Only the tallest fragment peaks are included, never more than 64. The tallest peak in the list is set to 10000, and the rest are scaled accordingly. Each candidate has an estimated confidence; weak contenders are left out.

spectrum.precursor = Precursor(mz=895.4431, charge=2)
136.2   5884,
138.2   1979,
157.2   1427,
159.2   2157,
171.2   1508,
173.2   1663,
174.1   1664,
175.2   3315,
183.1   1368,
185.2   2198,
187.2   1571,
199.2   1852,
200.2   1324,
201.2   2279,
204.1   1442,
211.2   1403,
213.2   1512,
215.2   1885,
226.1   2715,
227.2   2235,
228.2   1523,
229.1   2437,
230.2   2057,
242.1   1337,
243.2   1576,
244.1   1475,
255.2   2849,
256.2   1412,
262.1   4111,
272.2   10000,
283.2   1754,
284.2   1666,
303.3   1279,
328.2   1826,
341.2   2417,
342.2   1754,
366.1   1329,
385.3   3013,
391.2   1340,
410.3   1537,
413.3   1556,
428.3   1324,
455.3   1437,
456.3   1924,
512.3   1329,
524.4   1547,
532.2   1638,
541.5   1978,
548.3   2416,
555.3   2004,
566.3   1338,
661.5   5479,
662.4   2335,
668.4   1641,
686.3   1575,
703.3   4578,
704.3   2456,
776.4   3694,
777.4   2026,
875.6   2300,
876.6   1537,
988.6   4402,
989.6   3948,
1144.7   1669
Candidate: [+42.0106]-MENDNGVLVDLYIPR (99%)
Molecular formula: C78H124N20O26S
Calculated mass: 1788.8716 Da
Error: +0.0 ppm
Share of listed intensity explained: 45%
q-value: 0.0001
Protein: 40S ribosomal protein S21 (551479, A0A7M7GNC7)
Protein positions: 1-15
Taxon: Apis mellifera
Order not shown by the fragments: N3-D4
Matched peaks: 136.2 -> Y immonium, 157.2 -> y_1-H2O, 174.1 -> b_1, 175.2 -> y_1, 255.2 -> y_2-NH3, 272.2 -> y_2, 303.3 -> b_2, 385.3 -> y_3, 532.2 -> b_4, 548.3 -> y_4, 661.5 -> y_5, 662.4 -> y_5 13C, 686.3 -> b_6-NH3, 703.3 -> b_6, 704.3 -> b_6 13C, 776.4 -> y_6, 777.4 -> y_6 13C, 875.6 -> y_7, 876.6 -> y_7 13C, 988.6 -> y_8, 1144.7 -> y_10

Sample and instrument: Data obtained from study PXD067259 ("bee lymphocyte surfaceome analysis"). The sample material stems from Apis mellifera. Sample conditions: material: hemocytes; extract: cell-surface tryptic shaving peptides. Enzymatic digestion was performed using trypsin. Measured on Orbitrap Exploris 240 (HCD). MS2 resolution: low (0.5 m/z tolerance).